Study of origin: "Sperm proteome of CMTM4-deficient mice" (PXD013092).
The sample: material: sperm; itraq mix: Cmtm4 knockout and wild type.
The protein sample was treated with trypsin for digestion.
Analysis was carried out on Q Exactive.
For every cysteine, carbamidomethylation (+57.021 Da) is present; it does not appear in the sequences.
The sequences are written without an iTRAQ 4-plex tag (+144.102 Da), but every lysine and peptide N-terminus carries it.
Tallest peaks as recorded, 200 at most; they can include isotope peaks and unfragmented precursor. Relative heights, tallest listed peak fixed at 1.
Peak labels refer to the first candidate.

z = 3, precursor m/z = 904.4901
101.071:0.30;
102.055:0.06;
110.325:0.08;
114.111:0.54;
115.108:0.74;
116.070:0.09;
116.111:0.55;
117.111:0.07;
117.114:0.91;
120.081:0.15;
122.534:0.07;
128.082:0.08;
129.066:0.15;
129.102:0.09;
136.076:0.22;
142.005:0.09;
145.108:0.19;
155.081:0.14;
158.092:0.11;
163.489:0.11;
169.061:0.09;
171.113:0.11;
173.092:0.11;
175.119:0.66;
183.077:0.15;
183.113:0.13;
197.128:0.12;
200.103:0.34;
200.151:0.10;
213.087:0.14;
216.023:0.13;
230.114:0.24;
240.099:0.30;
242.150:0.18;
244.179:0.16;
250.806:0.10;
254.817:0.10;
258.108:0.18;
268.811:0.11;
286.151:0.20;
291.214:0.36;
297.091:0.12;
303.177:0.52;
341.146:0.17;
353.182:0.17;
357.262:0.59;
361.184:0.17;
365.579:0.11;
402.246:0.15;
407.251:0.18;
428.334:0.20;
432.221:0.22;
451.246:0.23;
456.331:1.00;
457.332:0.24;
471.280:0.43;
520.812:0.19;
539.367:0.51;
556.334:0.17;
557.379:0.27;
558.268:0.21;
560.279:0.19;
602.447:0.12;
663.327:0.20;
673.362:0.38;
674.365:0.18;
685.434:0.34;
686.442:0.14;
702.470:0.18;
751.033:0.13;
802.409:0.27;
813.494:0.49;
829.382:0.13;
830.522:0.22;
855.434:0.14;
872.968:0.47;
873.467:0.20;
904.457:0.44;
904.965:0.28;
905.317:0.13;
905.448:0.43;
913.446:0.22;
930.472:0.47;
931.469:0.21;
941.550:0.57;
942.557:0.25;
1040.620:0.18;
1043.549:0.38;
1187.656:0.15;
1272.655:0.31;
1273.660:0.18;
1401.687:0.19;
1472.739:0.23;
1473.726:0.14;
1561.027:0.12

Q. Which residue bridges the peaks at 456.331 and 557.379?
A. The interval measures 101.048 and matches threonine (T), residue mass 101.048.

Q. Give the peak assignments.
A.
| m/z | ion |
|---|---|
| 101.07 | Imm-Q |
| 102.06 | Imm-E |
| 114.11 | reporter ion |
| 115.11 | reporter ion |
| 116.11 | reporter ion |
| 117.11 | reporter ion |
| 117.11 | reporter ion |
| 145.11 | cleaved tag |
| 158.09 | y1-NH3 |
| 171.11 | VA internal |
| 175.12 | y1 |
| 200.10 | AQ internal |
| 230.11 | TQ internal |
| 240.10 | QE-H2O internal |
| 242.15 | QL internal |
| 244.18 | b1 |
| 258.11 | QE internal |
| 286.15 | y2-NH3 |
| 303.18 | y2 |
| 357.26 | b2 |
| 428.33 | a3 |
| 432.22 | y3 |
| 456.33 | b3 |
| 457.33 | b3 13C |
| 539.37 | b4-H2O |
| 557.38 | b4 |
| 560.28 | y4 |
| 673.36 | y5 |
| 674.37 | y5 13C |
| 685.43 | b5 |
| 686.44 | b5 13C |
| 802.41 | y6 |
| 813.49 | b6 |
| 913.45 | y7-NH3 |
| 930.47 | y7 |
| 931.47 | y7 13C |
| 941.55 | b7 |
| 942.56 | b7 13C |
| 1040.62 | b8 |
| 1043.55 | y8 |
| 1272.66 | y10 |
| 1273.66 | y10 13C |
| 1401.69 | y11 |
| 1472.74 | y12 |

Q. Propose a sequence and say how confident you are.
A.
- VLVTQQQVAQAETQLQELQEQR (prob. 99%)

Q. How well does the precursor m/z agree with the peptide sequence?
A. Error in ppm: +4.2 (calculated m/z 904.4863).